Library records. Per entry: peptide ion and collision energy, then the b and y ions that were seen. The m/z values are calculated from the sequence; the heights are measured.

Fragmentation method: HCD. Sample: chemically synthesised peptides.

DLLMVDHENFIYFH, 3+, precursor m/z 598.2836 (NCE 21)
<peaks>
156.077/10 [y1]
229.118/42 [b2]
303.145/2 [y2]
342.202/20 [b3]
466.208/7 [y3]
473.243/4 [b4]
553.756/2 [y8++]
572.311/2 [b5]
579.293/6 [y4]
607.779/2 [b10++]
611.270/12 [y9++]
660.804/32 [y10++]
726.324/88 [y11++]
782.866/100 [y12++]
</peaks>

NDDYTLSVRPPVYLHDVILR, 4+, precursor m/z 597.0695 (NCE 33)
<peaks>
175.119/23 [y1]
230.077/37 [b2]
345.104/18 [b3]
376.724/65 [y6++]
401.287/5 [y3]
433.266/11 [y7++]
500.355/35 [y4]
514.798/4 [y8++]
526.316/12 [y13+++]
555.326/42 [y14+++]
593.021/59 [y15+++]
615.382/62 [y5]
626.703/60 [y16+++]
661.385/16 [y11++]
681.058/22 [y17+++]
719.400/11 [y18+++]
739.436/14 [y12++]
752.441/60 [y6]
788.970/13 [y13++]
832.486/100 [y14++]
865.525/12 [y7]
889.028/55 [y15++]
939.552/59 [y16++]
1028.589/14 [y8]
1064.501/5 [b9]
</peaks>

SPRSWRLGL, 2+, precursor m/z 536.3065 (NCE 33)
<peaks>
132.102/34 [y1]
185.092/14 [b2]
189.123/42 [y2]
302.207/9 [y3]
341.193/18 [b3]
385.706/54 [b6++]
442.248/6 [b7++]
444.264/21 [y7++]
458.309/10 [y4]
470.759/26 [b8++]
492.791/26 [y8++]
614.305/10 [b5]
644.388/28 [y5]
731.420/100 [y6]
940.511/4 [b8]
</peaks>

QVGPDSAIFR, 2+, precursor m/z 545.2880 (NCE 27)
<peaks>
175.119/9 [y1]
228.134/22 [b2]
285.156/5 [b3]
322.187/21 [y2]
403.214/35 [y7++]
431.725/42 [y8++]
435.271/18 [y3]
481.259/3 [y9++]
506.309/19 [y4]
593.341/36 [y5]
708.367/16 [y6]
805.420/19 [y7]
862.442/100 [y8]
961.510/4 [y9]
</peaks>

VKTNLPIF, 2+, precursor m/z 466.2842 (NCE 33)
<peaks>
166.086/100 [y1]
228.171/8 [b2]
278.676/2 [b5++]
279.170/11 [y2]
327.203/16 [b6++]
329.218/3 [b3]
376.223/20 [y3]
443.261/8 [b4]
489.307/2 [y4]
556.345/51 [b5]
653.398/25 [b6]
766.482/19 [b7]
832.493/4 [y7]
</peaks>

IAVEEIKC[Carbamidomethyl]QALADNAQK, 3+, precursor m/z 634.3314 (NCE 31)
<peaks>
147.113/8 [y1]
185.128/100 [b2]
275.171/10 [y2]
284.197/15 [b3]
346.208/7 [y3]
413.239/5 [b4]
460.251/26 [y4]
536.279/5 [b9++]
542.282/10 [b5]
571.797/5 [b10++]
575.278/29 [y5]
623.814/34 [y11++]
646.315/71 [y6]
655.366/5 [b6]
680.356/37 [y12++]
744.877/41 [y13++]
759.400/48 [y7]
809.399/85 [y14++]
830.437/32 [y8]
858.933/96 [y15++]
894.451/78 [y16++]
943.492/2 [b8]
958.495/18 [y9]
1071.550/4 [b9]
1118.526/37 [y10]
1142.587/8 [b10]
1246.621/16 [y11]
</peaks>

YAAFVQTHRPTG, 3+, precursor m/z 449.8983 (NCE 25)
<peaks>
235.108/21 [b2]
274.140/6 [y3]
306.145/3 [b3]
398.707/4 [y7++]
430.241/5 [y4]
448.241/14 [y8++]
521.775/21 [y9++]
557.294/100 [y10++]
567.300/9 [y5]
592.812/69 [y11++]
668.347/12 [y6]
796.406/13 [y7]
895.474/5 [y8]
</peaks>

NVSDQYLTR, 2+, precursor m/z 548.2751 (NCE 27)
<peaks>
175.119/2 [y1]
214.119/22 [b2]
276.167/4 [y2]
301.151/2 [b3]
389.251/5 [y3]
491.254/2 [y8++]
552.314/7 [y4]
680.373/10 [y5]
795.400/12 [y6]
882.432/100 [y7]
</peaks>

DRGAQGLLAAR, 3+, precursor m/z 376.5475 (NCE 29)
<peaks>
175.119/27 [y1]
215.642/5 [y4++]
246.156/14 [y2]
264.630/3 [b5++]
272.135/2 [b2]
293.141/3 [b6++]
317.193/69 [y3]
329.157/3 [b3]
400.194/14 [b4]
430.277/100 [y4]
528.253/8 [b5]
543.361/6 [y5]
585.274/83 [b6]
600.383/17 [y6]
698.358/22 [b7]
</peaks>

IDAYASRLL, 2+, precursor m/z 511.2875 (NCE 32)
<peaks>
132.102/6 [y1]
229.118/68 [b2]
245.186/2 [y2]
300.155/26 [b3]
361.713/2 [y6++]
401.287/3 [y3]
488.319/31 [y4]
559.356/88 [y5]
722.420/59 [y6]
777.389/5 [b7]
793.457/100 [y7]
890.473/5 [b8]
908.484/87 [y8]
</peaks>

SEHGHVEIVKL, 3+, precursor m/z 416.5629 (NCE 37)
<peaks>
132.102/81 [y1]
217.082/22 [b2]
260.197/95 [y2]
274.614/31 [b5++]
324.148/29 [b6++]
354.141/20 [b3]
359.265/20 [y3]
388.670/66 [b7++]
411.162/33 [b4]
445.212/9 [b8++]
472.349/6 [y4]
548.221/100 [b5]
601.392/6 [y5]
647.290/41 [b6]
776.332/98 [b7]
889.416/15 [b8]
</peaks>

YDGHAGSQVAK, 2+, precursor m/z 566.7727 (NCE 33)
<peaks>
147.113/49 [y1]
218.150/63 [y2]
279.098/15 [b2]
317.218/13 [y3]
336.119/4 [b3]
399.217/42 [y8++]
408.667/9 [b8++]
427.728/62 [y9++]
445.277/3 [y4]
458.201/3 [b9++]
473.178/33 [b4]
485.241/43 [y10++]
532.309/7 [y5]
544.215/28 [b5]
589.330/63 [y6]
601.237/11 [b6]
660.367/100 [y7]
688.269/11 [b7]
797.426/8 [y8]
816.327/59 [b8]
854.448/23 [y9]
915.396/31 [b9]
969.475/14 [y10]
986.433/17 [b10]
</peaks>

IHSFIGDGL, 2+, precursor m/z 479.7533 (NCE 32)
<peaks>
132.102/100 [y1]
189.123/35 [y2]
251.150/76 [b2]
304.150/12 [y3]
338.182/47 [b3]
361.172/18 [y4]
485.251/41 [b4]
598.335/20 [b5]
655.356/20 [b6]
770.383/6 [b7]
827.405/15 [b8]
</peaks>